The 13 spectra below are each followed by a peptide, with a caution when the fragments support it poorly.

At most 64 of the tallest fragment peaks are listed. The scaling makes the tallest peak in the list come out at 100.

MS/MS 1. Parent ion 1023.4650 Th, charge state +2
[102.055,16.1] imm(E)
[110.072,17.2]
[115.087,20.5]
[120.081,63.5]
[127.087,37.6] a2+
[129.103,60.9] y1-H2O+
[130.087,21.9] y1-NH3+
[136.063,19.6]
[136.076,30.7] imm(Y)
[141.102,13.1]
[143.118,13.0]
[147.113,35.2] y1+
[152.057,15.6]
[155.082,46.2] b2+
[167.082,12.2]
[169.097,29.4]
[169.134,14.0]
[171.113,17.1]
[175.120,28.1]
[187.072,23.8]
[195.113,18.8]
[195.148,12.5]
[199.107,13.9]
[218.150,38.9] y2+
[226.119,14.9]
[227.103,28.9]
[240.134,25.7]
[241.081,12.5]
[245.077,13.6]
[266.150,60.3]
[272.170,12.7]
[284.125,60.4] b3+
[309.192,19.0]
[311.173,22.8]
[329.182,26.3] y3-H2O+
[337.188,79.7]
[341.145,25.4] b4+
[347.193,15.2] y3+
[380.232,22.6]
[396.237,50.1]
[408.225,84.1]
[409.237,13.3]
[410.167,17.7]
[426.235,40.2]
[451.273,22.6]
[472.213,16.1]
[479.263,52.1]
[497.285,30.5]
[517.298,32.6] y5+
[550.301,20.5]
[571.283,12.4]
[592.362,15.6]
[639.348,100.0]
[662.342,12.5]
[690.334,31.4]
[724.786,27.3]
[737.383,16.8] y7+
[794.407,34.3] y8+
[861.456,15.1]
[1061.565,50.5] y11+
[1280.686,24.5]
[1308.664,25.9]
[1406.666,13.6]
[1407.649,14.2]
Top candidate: GPEGLS[Phospho]YNSPGLGGYGLEAK [55%]; alternatively GPEGLSYNS[Phospho]PGLGGYGLEAK [40%]; alternatively GPEGLSY[Phospho]NSPGLGGYGLEAK [5%]
These differ only in where the modification sits.
Species: Neurospora crassa; Precursor neutral mass: 2044.915 Da

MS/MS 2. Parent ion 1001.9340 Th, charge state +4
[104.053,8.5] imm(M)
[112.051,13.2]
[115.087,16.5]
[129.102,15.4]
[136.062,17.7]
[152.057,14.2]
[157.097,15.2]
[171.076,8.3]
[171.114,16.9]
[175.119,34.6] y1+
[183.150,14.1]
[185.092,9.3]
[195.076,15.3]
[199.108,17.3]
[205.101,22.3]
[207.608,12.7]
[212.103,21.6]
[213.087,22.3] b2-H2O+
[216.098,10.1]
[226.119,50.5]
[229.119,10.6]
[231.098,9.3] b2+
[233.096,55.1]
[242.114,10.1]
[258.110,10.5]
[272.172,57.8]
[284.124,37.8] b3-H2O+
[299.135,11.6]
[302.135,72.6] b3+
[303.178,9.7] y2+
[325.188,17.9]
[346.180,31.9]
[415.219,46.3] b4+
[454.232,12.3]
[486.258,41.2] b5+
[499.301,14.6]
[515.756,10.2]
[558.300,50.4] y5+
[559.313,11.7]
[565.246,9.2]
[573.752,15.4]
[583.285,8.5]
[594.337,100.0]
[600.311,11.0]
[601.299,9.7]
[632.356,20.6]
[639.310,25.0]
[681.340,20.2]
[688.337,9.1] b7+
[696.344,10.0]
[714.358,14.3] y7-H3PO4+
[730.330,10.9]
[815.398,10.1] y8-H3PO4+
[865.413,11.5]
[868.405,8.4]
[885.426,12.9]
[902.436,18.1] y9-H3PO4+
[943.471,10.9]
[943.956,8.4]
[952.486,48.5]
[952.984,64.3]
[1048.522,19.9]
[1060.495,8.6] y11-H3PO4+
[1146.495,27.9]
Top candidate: [Acetyl]-STAIAMAAS[Phospho]PAPHDRPNYGSDVSANTAASASTSS[Phospho]PSAQR [55%]; alternatively [Acetyl]-STAIAMAAS[Phospho]PAPHDRPNYGSDVSANTAASASTS[Phospho]SPSAQR [15%]; alternatively anything else [30%]
These differ only in where the modification sits.
Precursor neutral mass: 4003.707 Da

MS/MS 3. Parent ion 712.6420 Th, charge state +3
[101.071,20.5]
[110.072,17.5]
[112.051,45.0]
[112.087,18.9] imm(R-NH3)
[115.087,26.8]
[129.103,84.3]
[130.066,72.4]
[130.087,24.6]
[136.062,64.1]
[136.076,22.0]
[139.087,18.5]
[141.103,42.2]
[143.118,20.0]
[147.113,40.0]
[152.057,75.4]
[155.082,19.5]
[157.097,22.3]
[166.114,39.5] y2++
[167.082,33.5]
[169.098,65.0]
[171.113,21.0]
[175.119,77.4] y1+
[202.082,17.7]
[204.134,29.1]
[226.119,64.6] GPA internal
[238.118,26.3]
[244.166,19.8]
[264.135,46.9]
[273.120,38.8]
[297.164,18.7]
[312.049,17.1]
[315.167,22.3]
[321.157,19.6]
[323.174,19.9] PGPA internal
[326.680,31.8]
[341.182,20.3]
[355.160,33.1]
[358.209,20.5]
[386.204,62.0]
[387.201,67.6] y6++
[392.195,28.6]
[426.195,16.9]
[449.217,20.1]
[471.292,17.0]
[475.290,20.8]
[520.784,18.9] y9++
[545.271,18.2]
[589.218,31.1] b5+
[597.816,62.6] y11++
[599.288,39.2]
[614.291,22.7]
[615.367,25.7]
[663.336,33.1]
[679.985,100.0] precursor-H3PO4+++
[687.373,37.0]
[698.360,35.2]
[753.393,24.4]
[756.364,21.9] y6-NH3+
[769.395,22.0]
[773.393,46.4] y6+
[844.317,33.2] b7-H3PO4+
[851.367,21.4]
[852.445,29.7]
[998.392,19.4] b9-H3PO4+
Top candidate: SDRDDWS[Phospho]PGPAVPESERR [80%]; alternatively S[Phospho]DRDDWSPGPAVPESERR [10%]
These differ only in where the modification sits.
Species: Neurospora crassa; Precursor neutral mass: 2134.904 Da

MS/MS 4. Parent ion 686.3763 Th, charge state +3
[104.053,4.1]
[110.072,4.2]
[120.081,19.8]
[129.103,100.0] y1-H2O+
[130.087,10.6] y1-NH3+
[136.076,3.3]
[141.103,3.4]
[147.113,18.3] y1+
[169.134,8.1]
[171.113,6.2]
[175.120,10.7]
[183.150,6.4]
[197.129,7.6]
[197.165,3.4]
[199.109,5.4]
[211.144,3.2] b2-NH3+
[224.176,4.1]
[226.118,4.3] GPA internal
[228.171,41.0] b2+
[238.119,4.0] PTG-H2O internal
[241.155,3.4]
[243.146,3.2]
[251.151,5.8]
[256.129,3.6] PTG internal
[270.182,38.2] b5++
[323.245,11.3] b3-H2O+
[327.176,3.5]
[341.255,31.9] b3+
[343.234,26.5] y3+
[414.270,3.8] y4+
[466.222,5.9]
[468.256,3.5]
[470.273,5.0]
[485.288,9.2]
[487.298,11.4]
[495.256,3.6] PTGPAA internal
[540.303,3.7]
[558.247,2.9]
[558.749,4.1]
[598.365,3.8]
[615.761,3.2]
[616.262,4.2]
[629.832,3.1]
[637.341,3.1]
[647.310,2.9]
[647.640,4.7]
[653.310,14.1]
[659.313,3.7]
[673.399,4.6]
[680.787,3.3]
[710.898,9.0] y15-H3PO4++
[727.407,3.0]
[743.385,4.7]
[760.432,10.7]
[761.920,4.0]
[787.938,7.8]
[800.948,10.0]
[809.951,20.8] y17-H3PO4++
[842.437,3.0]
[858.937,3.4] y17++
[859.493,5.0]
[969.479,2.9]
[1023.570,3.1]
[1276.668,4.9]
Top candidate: VKIPTGPAATSRPVS[Phospho]TAPVK [35%]; alternatively VKIPTGPAATSRPVST[Phospho]APVK [20%]; alternatively VKIPTGPAATS[Phospho]RPVSTAPVK [20%]; alternatively VKIPTGPAAT[Phospho]SRPVSTAPVK [10%]
These differ only in where the modification sits.
Species: Neurospora crassa; Precursor neutral mass: 2056.107 Da

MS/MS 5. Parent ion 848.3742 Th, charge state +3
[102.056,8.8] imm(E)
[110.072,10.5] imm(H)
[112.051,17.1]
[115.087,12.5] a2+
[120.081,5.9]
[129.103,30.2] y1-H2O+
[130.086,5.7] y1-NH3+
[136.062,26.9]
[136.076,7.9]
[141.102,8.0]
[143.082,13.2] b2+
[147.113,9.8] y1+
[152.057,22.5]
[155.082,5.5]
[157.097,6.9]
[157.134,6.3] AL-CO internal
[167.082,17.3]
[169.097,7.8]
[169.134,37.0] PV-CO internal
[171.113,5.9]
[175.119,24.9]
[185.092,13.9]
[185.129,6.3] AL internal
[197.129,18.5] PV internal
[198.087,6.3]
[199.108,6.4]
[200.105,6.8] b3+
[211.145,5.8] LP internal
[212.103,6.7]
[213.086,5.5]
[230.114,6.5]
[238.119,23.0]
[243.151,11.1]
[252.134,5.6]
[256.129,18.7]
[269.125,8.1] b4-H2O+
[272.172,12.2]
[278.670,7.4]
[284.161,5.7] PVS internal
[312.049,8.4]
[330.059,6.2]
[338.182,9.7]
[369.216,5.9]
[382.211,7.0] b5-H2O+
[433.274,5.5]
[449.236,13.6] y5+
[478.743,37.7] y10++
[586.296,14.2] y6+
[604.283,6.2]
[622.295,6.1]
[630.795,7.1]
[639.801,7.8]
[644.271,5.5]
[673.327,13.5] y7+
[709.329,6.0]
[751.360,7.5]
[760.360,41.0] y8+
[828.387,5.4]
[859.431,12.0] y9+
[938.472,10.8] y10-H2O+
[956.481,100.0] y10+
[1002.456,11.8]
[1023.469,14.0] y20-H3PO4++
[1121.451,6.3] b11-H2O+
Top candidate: AAGSLS[Phospho]EKEGEPS[Phospho]ALPVSSHGGSTK [60%]; alternatively AAGS[Phospho]LS[Phospho]EKEGEPSALPVSSHGGSTK [20%]; alternatively AAGS[Phospho]LSEKEGEPS[Phospho]ALPVSSHGGSTK [5%]
These differ only in where the modification sits.
Species: Neurospora crassa; Precursor neutral mass: 2542.101 Da

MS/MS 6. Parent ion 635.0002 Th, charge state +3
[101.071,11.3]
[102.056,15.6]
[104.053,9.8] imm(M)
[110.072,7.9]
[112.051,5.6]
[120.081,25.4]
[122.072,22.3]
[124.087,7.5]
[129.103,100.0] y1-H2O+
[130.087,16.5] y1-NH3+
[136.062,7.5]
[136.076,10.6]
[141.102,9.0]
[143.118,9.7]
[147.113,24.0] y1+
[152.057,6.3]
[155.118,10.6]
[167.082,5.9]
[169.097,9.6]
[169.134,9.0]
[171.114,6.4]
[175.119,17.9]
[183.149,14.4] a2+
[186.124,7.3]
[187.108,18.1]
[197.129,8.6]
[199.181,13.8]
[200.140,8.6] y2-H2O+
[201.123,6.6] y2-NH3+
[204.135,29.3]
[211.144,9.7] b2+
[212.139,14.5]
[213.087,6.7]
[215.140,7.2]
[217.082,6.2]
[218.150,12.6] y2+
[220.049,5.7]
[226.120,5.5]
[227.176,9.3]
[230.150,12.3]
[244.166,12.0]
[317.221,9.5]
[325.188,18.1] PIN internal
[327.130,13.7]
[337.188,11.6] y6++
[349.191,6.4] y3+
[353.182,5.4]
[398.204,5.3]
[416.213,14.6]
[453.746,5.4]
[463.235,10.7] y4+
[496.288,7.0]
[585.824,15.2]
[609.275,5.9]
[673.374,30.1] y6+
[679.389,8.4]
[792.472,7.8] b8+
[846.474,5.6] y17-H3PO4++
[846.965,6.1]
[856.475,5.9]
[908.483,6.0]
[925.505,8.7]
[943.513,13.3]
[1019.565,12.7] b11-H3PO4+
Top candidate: IPVRPSAAT[Phospho]GSLPINMAK [50%]; alternatively IPVRPSAATGS[Phospho]LPINMAK [45%]
These differ only in where the modification sits.
Species: Neurospora crassa; Precursor neutral mass: 1901.979 Da

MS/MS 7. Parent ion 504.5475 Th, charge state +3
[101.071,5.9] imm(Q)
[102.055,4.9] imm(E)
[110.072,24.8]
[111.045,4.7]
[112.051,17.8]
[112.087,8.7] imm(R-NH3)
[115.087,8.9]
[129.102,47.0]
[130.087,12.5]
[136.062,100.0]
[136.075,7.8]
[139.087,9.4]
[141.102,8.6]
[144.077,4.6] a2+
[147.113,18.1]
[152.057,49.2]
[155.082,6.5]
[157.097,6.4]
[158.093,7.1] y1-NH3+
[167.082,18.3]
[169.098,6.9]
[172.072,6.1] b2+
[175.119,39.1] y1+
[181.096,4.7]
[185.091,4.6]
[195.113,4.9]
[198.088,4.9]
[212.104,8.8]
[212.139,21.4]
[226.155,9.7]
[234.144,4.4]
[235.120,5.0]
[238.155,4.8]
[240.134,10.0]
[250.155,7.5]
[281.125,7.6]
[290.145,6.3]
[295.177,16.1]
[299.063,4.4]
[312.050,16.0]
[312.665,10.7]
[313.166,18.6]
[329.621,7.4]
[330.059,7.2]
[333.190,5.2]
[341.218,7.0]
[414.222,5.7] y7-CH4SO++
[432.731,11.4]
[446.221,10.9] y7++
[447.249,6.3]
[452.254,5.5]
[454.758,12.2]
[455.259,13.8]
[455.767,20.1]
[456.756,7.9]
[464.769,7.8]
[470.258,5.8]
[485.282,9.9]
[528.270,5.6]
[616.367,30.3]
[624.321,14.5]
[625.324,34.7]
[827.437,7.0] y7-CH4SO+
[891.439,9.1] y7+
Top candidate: NGAS[Phospho]PNPSEQM[Oxidation]KR [50%]; alternatively APAGGAADDC[Carbamidomethyl]FTC[Carbamidomethyl]AK [5%]; alternatively anything else [45%]
The evidence is split between these peptides.
Precursor neutral mass: 1510.621 Da

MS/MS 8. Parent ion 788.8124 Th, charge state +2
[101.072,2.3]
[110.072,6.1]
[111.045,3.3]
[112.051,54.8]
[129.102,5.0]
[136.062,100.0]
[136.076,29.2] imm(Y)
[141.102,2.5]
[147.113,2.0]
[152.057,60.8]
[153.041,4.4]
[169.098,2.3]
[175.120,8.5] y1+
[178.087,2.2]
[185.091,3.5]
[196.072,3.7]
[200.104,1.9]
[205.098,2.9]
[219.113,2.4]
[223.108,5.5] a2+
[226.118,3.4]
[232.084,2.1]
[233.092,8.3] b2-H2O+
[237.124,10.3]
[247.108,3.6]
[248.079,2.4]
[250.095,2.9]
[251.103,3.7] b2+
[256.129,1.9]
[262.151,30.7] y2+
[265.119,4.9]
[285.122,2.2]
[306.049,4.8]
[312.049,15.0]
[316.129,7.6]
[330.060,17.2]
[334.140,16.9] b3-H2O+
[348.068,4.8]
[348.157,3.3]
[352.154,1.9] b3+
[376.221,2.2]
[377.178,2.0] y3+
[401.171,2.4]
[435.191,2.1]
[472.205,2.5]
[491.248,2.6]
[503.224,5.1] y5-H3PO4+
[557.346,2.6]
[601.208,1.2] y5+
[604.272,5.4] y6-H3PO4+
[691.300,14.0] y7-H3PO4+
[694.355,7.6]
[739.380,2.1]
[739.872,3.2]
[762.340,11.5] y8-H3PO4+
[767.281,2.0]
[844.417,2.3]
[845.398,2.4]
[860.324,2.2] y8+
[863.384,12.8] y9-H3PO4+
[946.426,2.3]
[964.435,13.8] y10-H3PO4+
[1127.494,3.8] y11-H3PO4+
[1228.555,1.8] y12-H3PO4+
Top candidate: YSTYTTASTGS[Phospho]DSR [95%]
Bonds covered: 7 of 13; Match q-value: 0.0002; Species: Neurospora crassa; Precursor neutral mass: 1575.610 Da; Order not shown by the fragments: Y1-S2, Y4-T6, A7-T9, G10-S11

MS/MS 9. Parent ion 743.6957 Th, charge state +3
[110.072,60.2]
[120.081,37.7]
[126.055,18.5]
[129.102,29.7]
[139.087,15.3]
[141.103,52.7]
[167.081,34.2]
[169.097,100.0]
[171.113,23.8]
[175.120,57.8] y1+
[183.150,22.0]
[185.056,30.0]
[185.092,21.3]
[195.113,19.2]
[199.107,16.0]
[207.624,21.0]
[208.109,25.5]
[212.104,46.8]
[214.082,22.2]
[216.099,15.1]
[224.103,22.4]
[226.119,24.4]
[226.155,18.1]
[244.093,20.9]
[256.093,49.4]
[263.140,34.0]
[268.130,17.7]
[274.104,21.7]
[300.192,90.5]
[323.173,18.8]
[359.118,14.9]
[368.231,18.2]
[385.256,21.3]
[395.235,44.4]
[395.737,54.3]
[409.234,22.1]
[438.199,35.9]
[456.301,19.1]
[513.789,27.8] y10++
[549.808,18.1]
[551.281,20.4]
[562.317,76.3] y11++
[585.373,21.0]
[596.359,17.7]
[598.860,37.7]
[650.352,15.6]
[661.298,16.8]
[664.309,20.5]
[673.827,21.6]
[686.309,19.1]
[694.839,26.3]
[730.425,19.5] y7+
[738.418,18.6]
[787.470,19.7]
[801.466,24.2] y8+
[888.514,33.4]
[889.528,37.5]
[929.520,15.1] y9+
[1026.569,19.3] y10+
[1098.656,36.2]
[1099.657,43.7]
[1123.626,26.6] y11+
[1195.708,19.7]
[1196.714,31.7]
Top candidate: SMS[Phospho]APPQDLVPPQAGALSNLR [55%]; alternatively S[Phospho]MSAPPQDLVPPQAGALSNLR [30%]
These differ only in where the modification sits.
Species: Neurospora crassa; Precursor neutral mass: 2228.065 Da

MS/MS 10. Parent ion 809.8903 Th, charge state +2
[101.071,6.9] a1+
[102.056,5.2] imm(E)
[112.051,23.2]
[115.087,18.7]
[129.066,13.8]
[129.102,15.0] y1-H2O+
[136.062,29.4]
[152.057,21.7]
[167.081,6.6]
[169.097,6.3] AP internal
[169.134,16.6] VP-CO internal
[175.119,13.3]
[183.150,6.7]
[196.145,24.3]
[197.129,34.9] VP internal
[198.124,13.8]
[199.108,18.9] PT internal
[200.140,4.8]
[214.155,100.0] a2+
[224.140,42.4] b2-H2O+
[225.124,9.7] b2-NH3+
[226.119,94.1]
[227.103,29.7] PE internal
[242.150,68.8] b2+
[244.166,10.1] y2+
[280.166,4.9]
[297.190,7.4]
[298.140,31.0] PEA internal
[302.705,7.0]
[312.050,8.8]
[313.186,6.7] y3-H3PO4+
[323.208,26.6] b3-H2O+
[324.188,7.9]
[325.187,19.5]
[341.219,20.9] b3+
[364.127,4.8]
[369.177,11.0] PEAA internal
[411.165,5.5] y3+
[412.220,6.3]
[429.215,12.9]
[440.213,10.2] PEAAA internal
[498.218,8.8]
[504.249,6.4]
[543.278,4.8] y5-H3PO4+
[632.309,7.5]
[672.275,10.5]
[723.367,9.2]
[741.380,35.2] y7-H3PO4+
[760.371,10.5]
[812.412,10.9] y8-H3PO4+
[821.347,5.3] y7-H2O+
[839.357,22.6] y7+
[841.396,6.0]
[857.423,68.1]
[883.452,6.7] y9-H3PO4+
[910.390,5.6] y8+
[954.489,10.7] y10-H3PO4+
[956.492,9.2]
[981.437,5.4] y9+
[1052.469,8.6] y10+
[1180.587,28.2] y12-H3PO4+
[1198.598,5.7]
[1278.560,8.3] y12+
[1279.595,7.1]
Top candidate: QIVPEAAAPTTES[Phospho]PK [99%]
Bonds covered: 8 of 14; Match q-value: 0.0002; Species: Neurospora crassa; Precursor neutral mass: 1617.766 Da; Order not shown by the fragments: Q1-I2, P4-E5, P9-E12, P14-K15

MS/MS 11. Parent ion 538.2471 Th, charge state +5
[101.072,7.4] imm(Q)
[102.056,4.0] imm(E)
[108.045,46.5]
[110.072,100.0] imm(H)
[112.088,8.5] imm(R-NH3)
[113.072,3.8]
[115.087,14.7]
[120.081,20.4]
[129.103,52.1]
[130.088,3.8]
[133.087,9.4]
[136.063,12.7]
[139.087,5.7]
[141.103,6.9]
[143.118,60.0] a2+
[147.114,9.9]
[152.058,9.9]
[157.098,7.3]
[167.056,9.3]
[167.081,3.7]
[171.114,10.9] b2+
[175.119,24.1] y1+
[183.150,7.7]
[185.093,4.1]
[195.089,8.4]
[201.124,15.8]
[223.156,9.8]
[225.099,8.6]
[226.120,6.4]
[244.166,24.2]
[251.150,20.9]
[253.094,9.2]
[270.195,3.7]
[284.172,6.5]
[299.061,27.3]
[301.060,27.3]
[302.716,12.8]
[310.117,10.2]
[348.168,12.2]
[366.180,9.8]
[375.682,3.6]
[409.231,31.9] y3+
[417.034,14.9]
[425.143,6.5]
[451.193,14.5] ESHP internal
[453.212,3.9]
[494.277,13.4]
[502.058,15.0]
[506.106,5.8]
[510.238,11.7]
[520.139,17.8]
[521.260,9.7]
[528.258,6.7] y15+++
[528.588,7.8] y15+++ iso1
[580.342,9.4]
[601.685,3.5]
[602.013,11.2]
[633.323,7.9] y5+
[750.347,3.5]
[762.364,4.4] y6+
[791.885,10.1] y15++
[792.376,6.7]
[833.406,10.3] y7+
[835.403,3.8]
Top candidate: GLGSSHGQTLS[Phospho]PGGSSHNLAESHPHR [35%]; alternatively GLGSS[Phospho]HGQTLSPGGSSHNLAESHPHR [20%]; alternatively GLGS[Phospho]SHGQTLSPGGSSHNLAESHPHR [20%]; alternatively GLGSSHGQT[Phospho]LSPGGSSHNLAESHPHR [15%]
These differ only in where the modification sits.
Species: Neurospora crassa; Precursor neutral mass: 2686.199 Da

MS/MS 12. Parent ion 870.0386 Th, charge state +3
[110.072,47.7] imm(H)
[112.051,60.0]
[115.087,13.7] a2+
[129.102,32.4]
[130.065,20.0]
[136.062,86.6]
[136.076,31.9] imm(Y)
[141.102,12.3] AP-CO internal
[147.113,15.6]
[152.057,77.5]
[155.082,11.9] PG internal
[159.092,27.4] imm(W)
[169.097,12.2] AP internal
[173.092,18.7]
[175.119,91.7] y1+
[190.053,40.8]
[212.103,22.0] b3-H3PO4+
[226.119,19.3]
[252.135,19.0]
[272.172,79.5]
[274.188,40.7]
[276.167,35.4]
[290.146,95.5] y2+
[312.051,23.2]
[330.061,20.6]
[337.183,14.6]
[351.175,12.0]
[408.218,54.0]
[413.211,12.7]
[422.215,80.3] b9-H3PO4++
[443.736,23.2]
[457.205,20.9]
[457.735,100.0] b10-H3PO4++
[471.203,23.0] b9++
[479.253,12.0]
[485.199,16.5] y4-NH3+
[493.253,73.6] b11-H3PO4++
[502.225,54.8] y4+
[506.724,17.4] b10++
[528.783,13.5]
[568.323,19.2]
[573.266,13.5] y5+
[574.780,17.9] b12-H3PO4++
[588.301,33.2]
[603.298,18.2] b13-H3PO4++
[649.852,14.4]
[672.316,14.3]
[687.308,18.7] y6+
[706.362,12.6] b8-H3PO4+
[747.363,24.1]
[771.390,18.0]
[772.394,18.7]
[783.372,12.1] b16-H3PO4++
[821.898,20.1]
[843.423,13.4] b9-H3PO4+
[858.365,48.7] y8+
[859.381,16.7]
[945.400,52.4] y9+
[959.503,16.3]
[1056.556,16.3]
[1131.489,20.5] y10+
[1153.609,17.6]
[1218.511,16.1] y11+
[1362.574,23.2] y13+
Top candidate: AAS[Phospho]PRPGSHAAYGSSWSGNNAPDDR [95%]
Bonds covered: 12 of 24; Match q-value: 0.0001; Species: Neurospora crassa; Precursor neutral mass: 2607.094 Da; Order not shown by the fragments: A1-H9, A11-Y12, G13-S14, G18-N19, P22-D23

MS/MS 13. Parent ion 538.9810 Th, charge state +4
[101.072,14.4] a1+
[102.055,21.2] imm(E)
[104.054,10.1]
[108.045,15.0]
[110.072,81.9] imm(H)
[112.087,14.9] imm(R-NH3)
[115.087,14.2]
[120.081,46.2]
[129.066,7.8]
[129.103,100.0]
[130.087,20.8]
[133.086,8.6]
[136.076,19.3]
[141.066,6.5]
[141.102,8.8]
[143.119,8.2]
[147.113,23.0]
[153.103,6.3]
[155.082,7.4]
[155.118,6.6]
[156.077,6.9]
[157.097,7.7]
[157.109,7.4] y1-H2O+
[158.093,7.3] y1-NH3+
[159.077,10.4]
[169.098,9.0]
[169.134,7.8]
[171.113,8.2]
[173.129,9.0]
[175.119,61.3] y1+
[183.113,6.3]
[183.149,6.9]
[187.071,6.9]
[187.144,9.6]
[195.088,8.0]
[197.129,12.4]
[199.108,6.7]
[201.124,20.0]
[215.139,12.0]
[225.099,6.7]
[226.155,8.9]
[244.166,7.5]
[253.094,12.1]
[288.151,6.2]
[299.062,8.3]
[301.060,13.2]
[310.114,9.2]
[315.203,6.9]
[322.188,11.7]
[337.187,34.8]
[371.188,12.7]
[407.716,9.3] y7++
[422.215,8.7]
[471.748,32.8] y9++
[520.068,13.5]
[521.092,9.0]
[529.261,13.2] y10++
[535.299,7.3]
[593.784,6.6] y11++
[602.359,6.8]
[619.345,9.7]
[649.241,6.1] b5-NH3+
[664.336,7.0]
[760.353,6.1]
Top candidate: QRT[Phospho]AEADDEDGAGTTSHRR [90%]
Bonds covered: 5 of 18; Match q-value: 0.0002; Species: Neurospora crassa; Precursor neutral mass: 2151.895 Da; Order not shown by the fragments: Q1-D8, G11-A12, G13-R18

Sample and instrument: The sample was obtained from Neurospora crassa. Proteolysis was carried out with trypsin. Spectrometer: Q Exactive.